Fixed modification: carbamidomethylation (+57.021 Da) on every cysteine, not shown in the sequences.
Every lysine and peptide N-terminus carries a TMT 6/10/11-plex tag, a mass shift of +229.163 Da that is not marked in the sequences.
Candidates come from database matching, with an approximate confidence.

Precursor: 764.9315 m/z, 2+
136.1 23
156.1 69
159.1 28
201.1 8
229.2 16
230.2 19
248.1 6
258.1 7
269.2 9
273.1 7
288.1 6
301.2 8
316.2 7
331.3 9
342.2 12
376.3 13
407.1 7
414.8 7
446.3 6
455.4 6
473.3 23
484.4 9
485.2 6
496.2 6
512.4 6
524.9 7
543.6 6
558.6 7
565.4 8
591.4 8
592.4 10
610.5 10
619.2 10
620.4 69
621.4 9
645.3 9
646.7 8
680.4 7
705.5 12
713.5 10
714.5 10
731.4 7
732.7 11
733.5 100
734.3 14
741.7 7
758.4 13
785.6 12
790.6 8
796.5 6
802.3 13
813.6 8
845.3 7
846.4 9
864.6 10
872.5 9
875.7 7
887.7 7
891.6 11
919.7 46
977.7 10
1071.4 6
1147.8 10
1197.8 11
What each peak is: 156.1 -> y1, 269.2 -> y2, 610.5 -> y5, 796.5 -> y6, 331.3 -> b1, 473.3 -> b3, 620.4 -> b4, 733.5 -> b5, 919.7 -> b6, 1147.8 -> b8, 592.4 -> a4, 891.6 -> a6 or y7-H2O, 159.1 -> imm W, 621.4 -> b4 isotope, 734.3 -> b5 isotope
Likeliest peptide: TAAFIWPMLIH
Conf.: 99%
Mass error: +0.6 ppm | Matched intensity: 49% | Bonds covered: 8 of 10 | Organism: Homo sapiens | Observed mass: 1527.848 Da | Order not fixed by the main ion series: P7-M8

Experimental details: Organism: Homo sapiens. Digested with trypsin. Fragmentation was carried out by HCD, with Orbitrap Fusion as the instrument. Fragment masses are of low resolution, good to about 0.5 m/z.